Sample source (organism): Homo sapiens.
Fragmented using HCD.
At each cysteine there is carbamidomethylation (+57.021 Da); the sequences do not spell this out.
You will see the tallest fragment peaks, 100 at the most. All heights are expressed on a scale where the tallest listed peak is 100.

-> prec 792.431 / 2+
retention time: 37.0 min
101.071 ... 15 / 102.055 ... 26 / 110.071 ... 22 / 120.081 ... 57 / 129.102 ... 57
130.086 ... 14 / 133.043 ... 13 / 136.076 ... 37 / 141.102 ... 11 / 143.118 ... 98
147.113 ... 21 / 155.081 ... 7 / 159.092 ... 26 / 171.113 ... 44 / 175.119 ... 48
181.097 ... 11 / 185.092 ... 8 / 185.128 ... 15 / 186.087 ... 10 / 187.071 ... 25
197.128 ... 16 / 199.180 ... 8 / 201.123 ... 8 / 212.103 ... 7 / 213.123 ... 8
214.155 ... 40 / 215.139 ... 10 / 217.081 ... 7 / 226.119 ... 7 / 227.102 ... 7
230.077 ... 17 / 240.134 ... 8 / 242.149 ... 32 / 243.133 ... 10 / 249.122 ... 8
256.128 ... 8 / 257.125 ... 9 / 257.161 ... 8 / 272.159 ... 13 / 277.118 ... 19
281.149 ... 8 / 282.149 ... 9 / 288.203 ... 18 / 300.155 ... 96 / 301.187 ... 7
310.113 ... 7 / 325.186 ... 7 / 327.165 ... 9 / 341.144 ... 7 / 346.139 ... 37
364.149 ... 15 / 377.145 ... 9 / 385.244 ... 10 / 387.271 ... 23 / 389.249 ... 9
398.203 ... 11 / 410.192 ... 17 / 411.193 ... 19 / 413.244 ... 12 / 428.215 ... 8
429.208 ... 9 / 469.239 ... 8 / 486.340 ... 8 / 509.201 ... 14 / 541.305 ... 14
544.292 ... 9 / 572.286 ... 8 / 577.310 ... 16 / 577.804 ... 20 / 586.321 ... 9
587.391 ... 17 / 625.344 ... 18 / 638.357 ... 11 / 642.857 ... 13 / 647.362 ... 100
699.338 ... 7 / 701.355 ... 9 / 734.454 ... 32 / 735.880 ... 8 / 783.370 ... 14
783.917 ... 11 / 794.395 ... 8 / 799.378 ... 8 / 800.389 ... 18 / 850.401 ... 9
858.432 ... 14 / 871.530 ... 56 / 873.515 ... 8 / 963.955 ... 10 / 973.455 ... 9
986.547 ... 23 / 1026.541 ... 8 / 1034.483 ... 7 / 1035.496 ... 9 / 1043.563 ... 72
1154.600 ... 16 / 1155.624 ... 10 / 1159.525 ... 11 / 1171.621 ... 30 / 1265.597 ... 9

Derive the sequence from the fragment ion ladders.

Precursor record: m/z 792.431 | charge 2+ | neutral mass 1582.847 Da.

y ions read from the C-terminal end; the starting point is water plus a proton (19.018):
y1 175.119: +156.101 = R
y2 288.203: +113.084 = L/I
y3 387.271: +99.068 = V
y4 486.340: +99.069 = V
y5 587.391: +101.051 = T
y6 734.454: +147.063 = F
y8 986.547: +252.093 = a gap (could be D + H, in either order)
y9 1043.563: +57.016 = G
y10 1171.621: +128.058 = Q
Subtracting the last y ion from MH+: 412.23 = a gap, left open

Series: b; read from: N-terminus; start: a proton (1.007):
b2 171.113: +170.106 = a gap (could be A + V, or G + L/I, in either order)
b3 300.155: +129.042 = E
b4 413.244: +113.089 = L/I
b? 850.401: +437.157 = a gap, left open

Reading, N- to C-terminus: [170.106]ELQG[252.093]FTVVLR (unresolved stretches are given as masses). L stands for leucine or isoleucine, which have the same mass.

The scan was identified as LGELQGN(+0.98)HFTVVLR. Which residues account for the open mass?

Gap 170.106 -> LG (170.106)
Gap 252.093 -> N(+0.98)H (252.086)
The whole peptide comes to 1582.847 Da, against 1582.847 measured.

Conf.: near certain
Peak assignments:
mz,ion
175.119,y1
288.203,y2
387.271,y3
486.340,y4
587.391,y5
734.454,y6
986.547,y8
1043.563,y9
1171.621,y10
586.321,y10++
642.857,y11++
171.113,b2
300.155,b3
413.244,b4
850.401,b8
1026.541,y9-NH3
1154.600,y10-NH3
577.310,y10-H2O++
577.804,y10-NH3++
143.118,a2
272.159,a3
385.244,a4
783.917,parent-NH3++
186.087,int. QG
187.071,int. GE
201.123,int. TV
214.155,int. LQ-CO
215.139,int. EL-CO
242.149,int. LQ
243.133,int. EL
249.122,int. FT
310.113,int. GN(+0.98)H
428.215,int. GELQ
101.071,immonium Q
102.055,immonium E
110.071,immonium H
120.081,immonium F